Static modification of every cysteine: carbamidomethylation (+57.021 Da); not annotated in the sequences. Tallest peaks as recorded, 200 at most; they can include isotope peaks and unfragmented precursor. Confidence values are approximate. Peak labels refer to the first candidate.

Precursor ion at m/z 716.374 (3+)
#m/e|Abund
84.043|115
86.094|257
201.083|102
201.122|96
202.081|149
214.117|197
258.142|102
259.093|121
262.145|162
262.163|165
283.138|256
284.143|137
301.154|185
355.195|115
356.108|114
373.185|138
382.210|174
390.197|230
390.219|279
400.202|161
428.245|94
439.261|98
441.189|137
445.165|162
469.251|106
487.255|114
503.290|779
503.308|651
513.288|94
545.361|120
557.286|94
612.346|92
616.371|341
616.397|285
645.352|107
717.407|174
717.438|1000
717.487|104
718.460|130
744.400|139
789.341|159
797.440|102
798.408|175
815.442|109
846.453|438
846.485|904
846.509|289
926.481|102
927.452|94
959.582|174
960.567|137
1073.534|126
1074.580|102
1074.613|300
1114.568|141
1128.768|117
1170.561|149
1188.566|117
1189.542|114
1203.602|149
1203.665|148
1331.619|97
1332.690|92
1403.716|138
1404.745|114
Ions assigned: 86.094 imm. L/I, 214.117 b2, 283.138 b3-H2O, 301.154 b3, 373.185 y3-NH3, 382.210 b4-H2O, 390.219 y3, 469.251 b5-H2O, 487.255 b5, 503.290 y4, 616.371 y5, 744.400 b8, 798.408 b9-NH3, 815.442 b9, 846.453 y7, 926.481 b10-H2O, 927.452 b10-NH3, 1073.534 b11, 1074.580 y9, 1188.566 b12, 1203.602 y10, 1332.690 y11, 1403.716 y12
Best match: VNSVSSGLAEEDLETLLQSR (very high, 99%)
Mods: none
Elemental formula: C89H151N25O36
Theoretical neutral mass: 2146.0754 Da
Intensity explained: 36%
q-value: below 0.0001
Taxon: Homo sapiens
Order not shown by the fragments: V1-N2, V4-S5, S6-L8, E14-T15, Q18-R20

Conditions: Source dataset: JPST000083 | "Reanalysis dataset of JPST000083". Organism(s): Homo sapiens. Deep proteome profiling of a human induced pluripotent stem cell line by single-shot LC-MS/MS on a two-meter monolithic silica C18 capillary column without prefractionation. there are no experimental groups. Sample conditions: strain: 414C2 induced pluripotent stem cell line; material: cells. Enzyme used for proteolysis: trypsin. Tandem mass spectra were obtained on TripleTOF 5600.